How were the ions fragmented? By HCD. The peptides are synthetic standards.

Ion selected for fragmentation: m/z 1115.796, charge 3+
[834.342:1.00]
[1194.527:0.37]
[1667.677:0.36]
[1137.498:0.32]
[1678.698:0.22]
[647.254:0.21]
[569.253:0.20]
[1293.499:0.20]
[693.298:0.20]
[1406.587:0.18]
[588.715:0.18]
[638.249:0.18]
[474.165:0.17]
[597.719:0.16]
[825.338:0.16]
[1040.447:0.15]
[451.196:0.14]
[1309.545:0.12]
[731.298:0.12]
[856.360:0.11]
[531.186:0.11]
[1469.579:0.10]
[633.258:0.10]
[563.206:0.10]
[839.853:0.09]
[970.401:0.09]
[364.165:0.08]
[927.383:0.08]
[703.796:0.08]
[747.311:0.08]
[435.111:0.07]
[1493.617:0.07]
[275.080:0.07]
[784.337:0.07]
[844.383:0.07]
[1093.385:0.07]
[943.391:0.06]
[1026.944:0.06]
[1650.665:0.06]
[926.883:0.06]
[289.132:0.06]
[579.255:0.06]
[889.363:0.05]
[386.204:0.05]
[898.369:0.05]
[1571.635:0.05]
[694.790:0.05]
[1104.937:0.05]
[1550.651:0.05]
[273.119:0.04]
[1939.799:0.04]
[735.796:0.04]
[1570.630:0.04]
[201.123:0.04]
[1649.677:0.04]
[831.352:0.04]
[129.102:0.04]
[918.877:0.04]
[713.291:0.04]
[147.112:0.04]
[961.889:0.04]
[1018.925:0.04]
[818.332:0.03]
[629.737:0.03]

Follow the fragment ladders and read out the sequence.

The precursor appears at m/z 1115.796 with charge 3+; its neutral mass is 3344.366 Da.

Beginning at water plus a proton (19.018), read the y ions from the C-terminus:
y1 147.112: +128.094 = K
y3 364.165: +217.053 = a gap, perhaps C(+57.02) + G
y4 451.196: +87.031 = S
y5 579.255: +128.059 = Q
y6 693.298: +114.043 = N
y7 856.360: +163.062 = Y
y8 943.391: +87.031 = S
y9 1040.447: +97.056 = P
y10 1137.498: +97.051 = P
y11 1194.527: +57.029 = G
y12 1309.545: +115.018 = D
y13 1469.579: +160.034 = C(+57.02)
y14 1570.630: +101.051 = T
y15 1667.677: +97.047 = P
y? 1939.799: +272.122 = a gap that this step does not resolve
From the end of the y ladder to the whole peptide (MH+): 1405.57 = a gap that this step does not resolve

b-ion series, N-terminus onward, starting at 1.007 (a proton):
b2 275.080: +274.073 = a gap, perhaps C(+57.02) + N
b3 435.111: +160.031 = C(+57.02)
b4 563.206: +128.095 = K
b6 731.298: +168.092 = a gap, perhaps A + P
b7 818.332: +87.034 = S
b9 1093.385: +275.053 = a gap, perhaps C(+57.02) + D
b11 1293.499: +200.114 = a gap, perhaps L/I + S, or T + V
b12 1406.587: +113.088 = L/I
b13 1493.617: +87.030 = S
b14 1550.651: +57.034 = G
b15 1678.698: +128.047 = Q

From these steps alone: <274.073>C[Carbamidomethyl]K<168.092>S<275.053><200.114>LSGQPTC[Carbamidomethyl]DGPPSYNQS<217.053>K. L = Leu or Ile.

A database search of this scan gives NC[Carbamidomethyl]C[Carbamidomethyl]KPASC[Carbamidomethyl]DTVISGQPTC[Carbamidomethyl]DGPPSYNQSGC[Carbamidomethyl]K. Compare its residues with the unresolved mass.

274.073 Da is NC[Carbamidomethyl], whose residues add up to 274.074.
168.092 Da is PA, whose residues add up to 168.090.
275.053 Da is C[Carbamidomethyl]D, whose residues add up to 275.058.
200.114 Da is TV, whose residues add up to 200.116.
217.053 Da is GC[Carbamidomethyl], whose residues add up to 217.052.
The peptide's calculated mass is 3344.362 Da.

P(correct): 99%
Ion assignments:
129.102	y1-H2O
147.112	y1
201.123	internal TV
273.119	internal SGQ
275.080	b2
289.132	y2-H2O
364.165	y3
386.204	internal ISGQ
435.111	b3
451.196	y4
474.165	internal PTC[Carbamidomethyl]D
531.186	internal PASC[Carbamidomethyl]D
563.206	b4
569.253	y10++
579.255	y5
588.715	b10-H2O++
597.719	b10++
638.249	b11-H2O++
647.254	b11++
693.298	y6
694.790	b12-H2O++
703.796	b12++
713.291	b6-H2O
731.298	b6
747.311	b13++
818.332	b7
825.338	y15-H2O++
834.342	y15++
839.853	b15++
856.360	y7
889.363	y16-H2O++
898.369	y16++
926.883	y17++
927.383	y17++ 13C
943.391	y8
961.889	y18-NH3++
970.401	y18++
1018.925	b18++
1026.944	y19++
1040.447	y9
1093.385	b9
1104.937	b20++
1137.498	y10
1194.527	y11
1293.499	b11
1309.545	y12
1406.587	b12
1469.579	y13
1493.617	b13
1550.651	b14
1570.630	y14
1571.635	y14 13C
1649.677	y15-H2O
1650.665	y15-NH3
1667.677	y15
1678.698	b15
1939.799	y18